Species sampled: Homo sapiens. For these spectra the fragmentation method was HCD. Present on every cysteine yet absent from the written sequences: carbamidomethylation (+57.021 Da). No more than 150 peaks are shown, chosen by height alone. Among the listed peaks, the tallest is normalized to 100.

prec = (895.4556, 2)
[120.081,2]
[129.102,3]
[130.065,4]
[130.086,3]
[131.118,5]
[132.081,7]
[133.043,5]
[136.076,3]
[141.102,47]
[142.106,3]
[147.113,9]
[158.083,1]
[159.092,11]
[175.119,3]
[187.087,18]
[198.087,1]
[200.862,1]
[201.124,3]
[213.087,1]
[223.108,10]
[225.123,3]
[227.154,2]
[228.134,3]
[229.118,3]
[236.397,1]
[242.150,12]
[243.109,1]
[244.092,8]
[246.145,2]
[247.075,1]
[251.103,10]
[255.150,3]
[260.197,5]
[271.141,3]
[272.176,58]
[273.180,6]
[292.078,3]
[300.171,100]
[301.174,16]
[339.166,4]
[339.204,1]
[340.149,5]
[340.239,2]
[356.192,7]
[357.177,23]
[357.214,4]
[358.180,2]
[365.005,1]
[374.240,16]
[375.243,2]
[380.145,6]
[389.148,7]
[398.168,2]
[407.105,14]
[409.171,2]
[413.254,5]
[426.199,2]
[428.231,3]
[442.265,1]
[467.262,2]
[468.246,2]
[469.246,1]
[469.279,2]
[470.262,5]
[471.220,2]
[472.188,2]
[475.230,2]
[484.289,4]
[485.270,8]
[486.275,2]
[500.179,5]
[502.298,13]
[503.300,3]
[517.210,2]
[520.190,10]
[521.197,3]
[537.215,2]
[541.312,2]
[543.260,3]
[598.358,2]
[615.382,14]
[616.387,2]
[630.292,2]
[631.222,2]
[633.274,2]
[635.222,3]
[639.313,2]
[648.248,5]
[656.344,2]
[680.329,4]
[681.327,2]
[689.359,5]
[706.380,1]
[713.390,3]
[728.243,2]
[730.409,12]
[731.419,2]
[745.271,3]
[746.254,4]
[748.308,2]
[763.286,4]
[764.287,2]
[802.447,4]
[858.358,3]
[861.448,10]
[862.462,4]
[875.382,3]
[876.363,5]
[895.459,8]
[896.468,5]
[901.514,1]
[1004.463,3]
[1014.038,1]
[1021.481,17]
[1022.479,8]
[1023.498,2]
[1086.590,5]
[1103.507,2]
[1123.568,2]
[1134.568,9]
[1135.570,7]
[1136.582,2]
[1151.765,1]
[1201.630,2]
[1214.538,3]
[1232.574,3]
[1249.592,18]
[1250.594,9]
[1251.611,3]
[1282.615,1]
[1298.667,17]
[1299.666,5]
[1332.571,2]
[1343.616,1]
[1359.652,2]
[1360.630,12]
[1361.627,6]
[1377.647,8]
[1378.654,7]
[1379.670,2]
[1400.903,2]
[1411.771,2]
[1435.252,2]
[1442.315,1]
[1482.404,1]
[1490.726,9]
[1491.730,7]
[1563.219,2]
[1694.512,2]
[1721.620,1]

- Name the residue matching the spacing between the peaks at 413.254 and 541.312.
  Gap: 128.058 | Match: glutamine (Q) | Residue mass: 128.059

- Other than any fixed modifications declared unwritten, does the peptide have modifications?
  No, none.

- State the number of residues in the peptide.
  Residues: 14.

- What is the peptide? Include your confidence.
  LWIQDLCMDLQNLK
P(correct): 0.99

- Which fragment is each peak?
  y1-H2O at 129.10 | y1-NH3 at 130.09 | Imm-C(cam) at 133.04 | y1 at 147.11 | Imm-W at 159.09 | DL-CO internal at 201.12 | NL internal at 228.13 | DL internal at 229.12 | IQ internal at 242.15 | QN internal at 243.11 | QD internal at 244.09 | MD internal at 247.08 | y2 at 260.20 | a2 at 272.18 | a2 iso1 at 273.18 | CM internal at 292.08 | b2 at 300.17 | b2 iso1 at 301.17 | LQN internal at 356.19 | IQD internal at 357.18 | y3-NH3 at 357.21 | IQD internal iso1 at 358.18 | y3 at 374.24 | y3 iso1 at 375.24 | DLC internal at 389.15 | CMD internal at 407.11 | b3 at 413.25 | WIQ internal at 428.23 | LQNL internal at 469.28 | IQDL internal at 470.26 | DLQN internal at 471.22 | y4-H2O at 484.29 | y4-NH3 at 485.27 | y4-NH3 iso1 at 486.28 | y4 at 502.30 | y4 iso1 at 503.30 | QDLC internal at 517.21 | DLCM internal at 520.19 | DLCM internal iso1 at 521.20 | b4 at 541.31 | WIQD internal at 543.26 | y5-NH3 at 598.36 | y5 at 615.38 | y5 iso1 at 616.39 | b5-NH3 at 639.31 | b5 at 656.34 | y11-H2O(2+) at 680.33 | y6 at 730.41 | y7 at 861.45 | y8 at 1021.48 | y8 iso1 at 1022.48 | y9 at 1134.57 | y9 iso1 at 1135.57 | y9 iso2 at 1136.58 | y10-NH3 at 1232.57 | y10 at 1249.59 | y10 iso1 at 1250.59 | y11-NH3 at 1360.63 | y11-NH3 iso1 at 1361.63 | y11 at 1377.65 | y11 iso1 at 1378.65 | y12 at 1490.73 | y12 iso1 at 1491.73

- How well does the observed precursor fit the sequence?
  The deviation from the calculated m/z of 895.4524 is +3.6 ppm.